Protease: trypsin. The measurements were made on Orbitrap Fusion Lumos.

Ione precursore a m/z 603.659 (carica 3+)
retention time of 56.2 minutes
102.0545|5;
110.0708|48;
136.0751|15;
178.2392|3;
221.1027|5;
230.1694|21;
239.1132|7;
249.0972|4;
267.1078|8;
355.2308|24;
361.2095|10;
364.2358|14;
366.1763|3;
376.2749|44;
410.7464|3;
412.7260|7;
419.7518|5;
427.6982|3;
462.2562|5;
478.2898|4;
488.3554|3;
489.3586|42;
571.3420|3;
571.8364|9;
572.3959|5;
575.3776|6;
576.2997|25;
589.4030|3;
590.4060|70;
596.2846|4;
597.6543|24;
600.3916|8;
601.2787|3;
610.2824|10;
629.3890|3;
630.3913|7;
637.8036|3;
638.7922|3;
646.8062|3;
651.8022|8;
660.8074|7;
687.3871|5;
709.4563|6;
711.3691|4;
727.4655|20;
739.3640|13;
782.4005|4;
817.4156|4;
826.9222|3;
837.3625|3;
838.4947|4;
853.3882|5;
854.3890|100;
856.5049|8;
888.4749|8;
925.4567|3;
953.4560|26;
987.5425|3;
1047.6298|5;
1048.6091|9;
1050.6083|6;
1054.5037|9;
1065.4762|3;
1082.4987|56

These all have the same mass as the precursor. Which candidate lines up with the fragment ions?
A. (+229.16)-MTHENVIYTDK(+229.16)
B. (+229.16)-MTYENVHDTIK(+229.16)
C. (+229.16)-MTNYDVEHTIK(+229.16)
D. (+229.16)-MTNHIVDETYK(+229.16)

(+229.16)-MTNYDVEHTIK(+229.16), listed as C. The matched b and y ions number 3 for A, 7 for B, 16 for C and 4 for D.

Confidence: 0.99
What each peak is: 102.0545 (Imm-E), 110.0708 (Imm-H), 136.0751 (Imm-Y), 221.1027 (int(HT-H2O)), 230.1694 (tag ion), 239.1132 (int(HT)), 249.0972 (int(EH-H2O)), 267.1078 (int(EH)), 355.2308 (y4-H2O++), 361.2095 (b1+), 364.2358 (y4++), 366.1763 (int(VEH)), 376.2749 (y1+), 419.7518 (y5-H2O++), 462.2562 (b2+), 478.2898 (y6++), 489.3586 (y2+), 572.3959 (y3-H2O+), 576.2997 (b3+), 590.4060 (y3+), 597.6543 (p-H2O+++), 601.2787 (b8-H2O++), 610.2824 (b8++), 651.8022 (b9-H2O++), 660.8074 (b9++), 709.4563 (y4-H2O+), 711.3691 (a4+), 727.4655 (y4+), 739.3640 (b4+), 837.3625 (b5-NH3+), 838.4947 (y5-H2O+), 854.3890 (b5+), 856.5049 (y5+), 925.4567 (a6+), 953.4560 (b6+), 1054.5037 (a7+), 1065.4762 (b7-NH3+), 1082.4987 (b7+)